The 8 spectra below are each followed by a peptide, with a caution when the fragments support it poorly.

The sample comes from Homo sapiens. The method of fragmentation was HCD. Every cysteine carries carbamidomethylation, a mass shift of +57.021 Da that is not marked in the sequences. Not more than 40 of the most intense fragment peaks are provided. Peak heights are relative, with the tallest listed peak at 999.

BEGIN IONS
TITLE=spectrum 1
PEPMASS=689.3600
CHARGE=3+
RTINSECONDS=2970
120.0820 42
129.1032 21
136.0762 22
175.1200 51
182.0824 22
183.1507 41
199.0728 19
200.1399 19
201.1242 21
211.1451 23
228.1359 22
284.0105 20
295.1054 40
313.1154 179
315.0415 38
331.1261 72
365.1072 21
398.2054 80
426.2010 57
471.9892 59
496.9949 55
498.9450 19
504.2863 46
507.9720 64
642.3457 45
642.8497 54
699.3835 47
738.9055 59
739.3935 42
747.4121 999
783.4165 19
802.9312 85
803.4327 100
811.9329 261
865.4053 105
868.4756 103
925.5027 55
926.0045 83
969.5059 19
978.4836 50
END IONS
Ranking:
* QSN[Deamidated]LEPLFEGYIETLRR | 45%
* Q[Deamidated]SNLEPLFEGYIETLRR | 40%
The peaks do not settle the modification site.
Ion assignments (top candidate): 120.0820: imm F; 136.0762: imm Y; 175.1200: y1; 183.1507: int(PL-CO); 199.0728: b2-NH3; 211.1451: int(PL); 313.1154: b3-H2O; 331.1261: b3; 426.2010: b4-H2O; 504.2863: y8^2+; 642.3457: y10^2+; 642.8497: y10^2+ iso1; 738.9055: y12-NH3^2+; 747.4121: y12^2+; 802.9312: y13-H2O^2+; 803.4327: y13-H2O^2+ iso1; 811.9329: y13^2+; 868.4756: y14^2+; 969.5059: y16^2+

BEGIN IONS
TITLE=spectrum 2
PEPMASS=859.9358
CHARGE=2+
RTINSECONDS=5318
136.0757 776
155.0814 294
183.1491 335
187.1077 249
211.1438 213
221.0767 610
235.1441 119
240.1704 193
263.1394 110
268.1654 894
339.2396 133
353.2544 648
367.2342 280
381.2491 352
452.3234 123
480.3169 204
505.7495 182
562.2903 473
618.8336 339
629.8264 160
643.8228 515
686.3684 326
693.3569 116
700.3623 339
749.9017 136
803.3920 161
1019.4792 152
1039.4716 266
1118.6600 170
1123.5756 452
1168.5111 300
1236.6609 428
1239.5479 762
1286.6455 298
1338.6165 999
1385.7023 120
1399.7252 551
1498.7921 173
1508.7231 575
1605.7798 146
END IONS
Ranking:
* LPGIVAEGRDDLYVSD | 99%
Ion assignments: 136.0757: imm Y; 155.0814: int(PG); 183.1491: a2; 187.1077: int(VS); 211.1438: b2; 221.0767: y2; 235.1441: int(YV-CO); 240.1704: a3; 263.1394: int(YV); 268.1654: b3; 353.2544: a4; 367.2342: int(PGIV); 381.2491: b4; 452.3234: a5; 480.3169: b5; 562.2903: b11^2+; 618.8336: b12^2+; 700.3623: b13^2+; 749.9017: b14^2+; 803.3920: y15^2+; 1039.4716: y9; 1123.5756: b11; 1168.5111: y10; 1236.6609: b12; 1239.5479: y11; 1338.6165: y12; 1399.7252: b13; 1498.7921: b14; 1508.7231: y14; 1605.7798: y15

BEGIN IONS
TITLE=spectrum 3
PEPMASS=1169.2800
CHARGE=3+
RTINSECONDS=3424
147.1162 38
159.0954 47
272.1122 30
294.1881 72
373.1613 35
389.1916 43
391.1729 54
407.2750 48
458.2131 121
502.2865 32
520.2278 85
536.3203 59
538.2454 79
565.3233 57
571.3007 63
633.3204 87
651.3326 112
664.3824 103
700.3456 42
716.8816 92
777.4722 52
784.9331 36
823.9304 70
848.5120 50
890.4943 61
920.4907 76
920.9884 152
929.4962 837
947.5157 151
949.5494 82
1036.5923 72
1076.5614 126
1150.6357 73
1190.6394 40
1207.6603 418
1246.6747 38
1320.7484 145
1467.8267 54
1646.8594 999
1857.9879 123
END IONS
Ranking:
* N[Deamidated]VKVAVCDIPPRGLKMASTFIGNSTAIQELFK | 35%
* NVKVAVCDIPPRGLKMASTFIGN[Deamidated]STAIQELFK | 15%
* NVKVAVCDIPPRGLKMASTFIGNSTAIQELFK at M+1 | 5%
* none of these | 45%
Ion assignments (top candidate): 784.9331: y14^2+; 890.4943: b16^2+; 949.5494: y8

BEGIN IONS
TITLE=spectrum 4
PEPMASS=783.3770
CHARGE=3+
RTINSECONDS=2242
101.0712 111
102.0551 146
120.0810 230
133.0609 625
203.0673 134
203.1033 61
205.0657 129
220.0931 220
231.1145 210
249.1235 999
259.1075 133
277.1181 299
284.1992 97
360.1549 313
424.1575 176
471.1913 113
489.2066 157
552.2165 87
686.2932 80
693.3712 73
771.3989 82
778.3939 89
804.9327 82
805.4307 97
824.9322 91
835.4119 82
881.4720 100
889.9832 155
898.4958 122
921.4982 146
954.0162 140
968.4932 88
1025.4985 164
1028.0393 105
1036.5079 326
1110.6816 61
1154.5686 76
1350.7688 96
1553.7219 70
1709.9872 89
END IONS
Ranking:
* EFTESQLQEGKHVIGLQM[Oxidation]GSN | 90%
Ion assignments: 101.0712: imm Q; 102.0551: a1; 120.0810: imm F; 133.0609: y1; 203.0673: y2-NH3; 205.0657: int(M[Oxidation]G); 220.0931: y2; 249.1235: a2; 259.1075: b2-H2O; 277.1181: b2; 284.1992: int(IGL); 360.1549: b3-H2O; 424.1575: y4; 489.2066: b4-H2O; 552.2165: y5; 771.3989: y8-CH4SO; 835.4119: y8; 1036.5079: b18^2+

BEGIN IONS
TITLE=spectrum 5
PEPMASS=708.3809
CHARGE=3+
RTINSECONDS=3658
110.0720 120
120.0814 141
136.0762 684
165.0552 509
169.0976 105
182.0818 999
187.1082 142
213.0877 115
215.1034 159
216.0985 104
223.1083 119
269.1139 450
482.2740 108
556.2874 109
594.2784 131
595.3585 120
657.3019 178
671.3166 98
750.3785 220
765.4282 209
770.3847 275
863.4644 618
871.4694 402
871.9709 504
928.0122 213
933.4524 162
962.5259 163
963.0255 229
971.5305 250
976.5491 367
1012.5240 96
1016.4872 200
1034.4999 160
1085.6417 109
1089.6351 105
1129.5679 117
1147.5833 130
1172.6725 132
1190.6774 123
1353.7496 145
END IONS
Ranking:
* VDGFTHLYTLILRPDLSY | 99%
Ion assignments: 110.0720: imm H; 120.0814: imm F; 136.0762: imm Y; 182.0818: y1; 187.1082: a2; 213.0877: int(PD); 215.1034: b2; 269.1139: y2; 482.2740: int(LRPD); 594.2784: y5; 657.3019: b6; 750.3785: y6; 765.4282: b13^2+; 770.3847: b7; 863.4644: y7; 871.4694: b15^2+; 871.9709: b15^2+ iso1; 928.0122: b16^2+; 933.4524: b8; 962.5259: b17-H2O^2+; 963.0255: b17-H2O^2+ iso1; 971.5305: b17^2+; 976.5491: y8; 1012.5240: y17^2+; 1016.4872: b9-H2O; 1034.4999: b9; 1089.6351: y9; 1129.5679: b10-H2O; 1147.5833: b10; 1172.6725: y10-H2O; 1190.6774: y10; 1353.7496: y11

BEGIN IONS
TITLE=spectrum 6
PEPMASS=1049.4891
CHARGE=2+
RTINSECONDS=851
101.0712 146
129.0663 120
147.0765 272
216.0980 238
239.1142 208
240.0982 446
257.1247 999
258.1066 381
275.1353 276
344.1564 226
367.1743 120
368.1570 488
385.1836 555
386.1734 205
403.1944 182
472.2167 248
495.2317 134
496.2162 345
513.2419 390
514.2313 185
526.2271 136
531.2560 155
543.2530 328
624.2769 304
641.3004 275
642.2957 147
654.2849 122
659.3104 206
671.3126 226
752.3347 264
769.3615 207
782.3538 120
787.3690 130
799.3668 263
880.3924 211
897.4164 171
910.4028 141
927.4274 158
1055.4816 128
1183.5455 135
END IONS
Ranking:
* ASQQQQQQQQQQQQQQQ | 55%
* QASQQQQQQQQQQQQQQ | 35%
The evidence is split between these peptides.
Ion assignments (top candidate): 101.0712: imm Q; 129.0663: y1-H2O; 147.0765: y1; 257.1247: y2-H2O; 258.1066: y2-NH3; 275.1353: y2; 344.1564: int(SQQ); 385.1836: y3-H2O; 403.1944: y3; 472.2167: int(SQQQ); 513.2419: y4-H2O; 514.2313: y4-NH3; 526.2271: b5-NH3; 531.2560: y4; 543.2530: b5; 654.2849: b6-NH3; 659.3104: y5; 671.3126: b6; 787.3690: y6; 799.3668: b7; 910.4028: b8-NH3; 927.4274: b8; 1055.4816: b9; 1183.5455: b10

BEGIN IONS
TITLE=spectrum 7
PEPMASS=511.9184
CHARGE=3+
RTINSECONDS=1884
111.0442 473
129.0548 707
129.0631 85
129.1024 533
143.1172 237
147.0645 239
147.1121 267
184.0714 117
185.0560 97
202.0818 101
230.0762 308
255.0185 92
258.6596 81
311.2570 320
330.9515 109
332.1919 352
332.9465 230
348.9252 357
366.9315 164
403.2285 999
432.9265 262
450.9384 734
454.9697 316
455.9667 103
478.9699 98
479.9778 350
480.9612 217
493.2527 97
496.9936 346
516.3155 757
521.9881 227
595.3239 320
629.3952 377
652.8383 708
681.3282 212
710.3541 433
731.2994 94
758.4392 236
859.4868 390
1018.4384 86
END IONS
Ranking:
* NDDSDKTELLAGQK | 99%
Ion assignments: 129.1024: y1-H2O; 147.1121: y1; 202.0818: a2; 230.0762: b2; 258.6596: y5^2+; 332.1919: y3; 403.2285: y4; 516.3155: y5; 595.3239: y11^2+; 629.3952: y6; 652.8383: y12^2+; 710.3541: y13^2+; 758.4392: y7; 859.4868: y8; 1018.4384: b9

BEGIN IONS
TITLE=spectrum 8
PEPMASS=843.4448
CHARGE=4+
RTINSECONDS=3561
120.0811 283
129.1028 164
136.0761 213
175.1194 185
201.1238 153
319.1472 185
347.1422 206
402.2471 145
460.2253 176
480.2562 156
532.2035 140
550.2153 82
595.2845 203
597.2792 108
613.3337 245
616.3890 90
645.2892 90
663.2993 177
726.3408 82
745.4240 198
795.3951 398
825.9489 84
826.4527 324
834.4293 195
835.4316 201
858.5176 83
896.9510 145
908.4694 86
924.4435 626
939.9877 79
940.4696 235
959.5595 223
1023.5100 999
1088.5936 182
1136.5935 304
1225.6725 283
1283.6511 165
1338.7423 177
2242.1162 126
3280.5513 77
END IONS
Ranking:
* [Acetyl]-PANNIVKFLVGFTNKGTEDFIVESLDASFR | 90%
Ion assignments: 120.0811: imm F; 175.1194: y1; 201.1238: int(SL); 480.2562: y4; 595.2845: y5; 795.3951: y7; 924.4435: y8; 1023.5100: y9; 1136.5935: y10; 1283.6511: y11